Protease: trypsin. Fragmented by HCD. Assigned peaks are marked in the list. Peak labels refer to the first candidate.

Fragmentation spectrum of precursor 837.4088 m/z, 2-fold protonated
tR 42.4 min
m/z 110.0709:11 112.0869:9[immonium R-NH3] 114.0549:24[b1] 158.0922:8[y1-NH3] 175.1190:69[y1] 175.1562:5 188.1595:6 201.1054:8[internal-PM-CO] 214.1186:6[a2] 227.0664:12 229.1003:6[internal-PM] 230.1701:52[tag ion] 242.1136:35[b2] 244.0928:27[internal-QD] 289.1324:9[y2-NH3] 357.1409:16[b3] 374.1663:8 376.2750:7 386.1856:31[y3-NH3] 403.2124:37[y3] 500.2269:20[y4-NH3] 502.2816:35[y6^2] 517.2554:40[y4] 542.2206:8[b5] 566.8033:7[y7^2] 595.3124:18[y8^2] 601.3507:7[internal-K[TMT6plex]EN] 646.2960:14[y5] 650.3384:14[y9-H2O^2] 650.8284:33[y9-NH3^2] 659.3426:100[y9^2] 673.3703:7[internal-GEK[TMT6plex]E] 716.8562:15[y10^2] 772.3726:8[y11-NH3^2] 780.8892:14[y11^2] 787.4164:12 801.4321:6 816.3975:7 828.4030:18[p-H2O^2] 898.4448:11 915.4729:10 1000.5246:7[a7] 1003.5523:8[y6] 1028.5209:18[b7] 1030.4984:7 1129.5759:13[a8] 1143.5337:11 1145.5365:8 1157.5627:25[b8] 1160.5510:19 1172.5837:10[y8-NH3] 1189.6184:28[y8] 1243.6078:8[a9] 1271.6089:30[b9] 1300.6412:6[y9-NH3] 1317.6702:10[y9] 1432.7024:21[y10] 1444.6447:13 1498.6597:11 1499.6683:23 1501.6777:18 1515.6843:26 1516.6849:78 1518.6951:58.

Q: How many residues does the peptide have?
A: The peptide is 12 residues long.

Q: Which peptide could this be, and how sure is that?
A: {"[Acetyl]-AQDQGEK[TMT6plex]ENPMR": 0.99}

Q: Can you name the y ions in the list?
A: y1, y3, y4, y5, y6, y7, y8, y9, y10 and y11.